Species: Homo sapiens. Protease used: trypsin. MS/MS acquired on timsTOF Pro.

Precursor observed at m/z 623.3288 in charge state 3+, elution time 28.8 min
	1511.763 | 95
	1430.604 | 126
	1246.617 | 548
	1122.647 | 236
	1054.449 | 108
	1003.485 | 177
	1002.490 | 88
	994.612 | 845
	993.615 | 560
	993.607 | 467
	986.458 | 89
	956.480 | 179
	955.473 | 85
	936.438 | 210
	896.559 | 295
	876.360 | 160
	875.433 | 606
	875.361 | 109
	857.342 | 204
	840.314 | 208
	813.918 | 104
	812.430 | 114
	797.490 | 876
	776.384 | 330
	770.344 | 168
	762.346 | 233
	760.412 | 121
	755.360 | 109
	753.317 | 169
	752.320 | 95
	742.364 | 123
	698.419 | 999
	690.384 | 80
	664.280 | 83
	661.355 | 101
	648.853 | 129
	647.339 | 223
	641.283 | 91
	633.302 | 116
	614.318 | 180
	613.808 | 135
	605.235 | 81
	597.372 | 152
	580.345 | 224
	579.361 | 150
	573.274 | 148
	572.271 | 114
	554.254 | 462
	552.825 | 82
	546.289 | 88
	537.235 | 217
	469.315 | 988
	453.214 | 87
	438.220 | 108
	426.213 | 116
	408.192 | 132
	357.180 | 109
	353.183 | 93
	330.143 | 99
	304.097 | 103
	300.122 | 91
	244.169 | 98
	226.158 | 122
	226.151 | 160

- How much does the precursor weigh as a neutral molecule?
  The neutral mass is 1866.965 Da, from (m/z − 1.00728) × 3.

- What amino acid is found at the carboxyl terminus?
  K = lysine.

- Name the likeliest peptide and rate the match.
  ELNNTC(pam)EPVVTQPKPK
Confidence in the match: very high, 99%
Could also be: none

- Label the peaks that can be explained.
  698.419 -> y_6 | 469.315 -> y_4 | 797.490 -> y_7 | 993.607 -> y_9 | 554.254 -> b_5-H2O | 896.559 -> y_8 | 1122.647 -> y_10 | 580.345 -> y_5-NH3 | 857.342 -> b_7-H2O | 597.372 -> y_5 | 648.853 -> y_11 2+ | 572.271 -> b_5 | 357.180 -> b_3 | 875.361 -> b_7 | 1054.449 -> b_9-NH3 | 304.097 -> int. C(pam)E | 330.143 -> int. NNT | 244.169 -> y_2 | 453.214 -> b_4-H2O | 552.825 -> y_10-H2O 2+ | 690.384 -> y_12-H2O 2+

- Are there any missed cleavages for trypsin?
  Count: 0.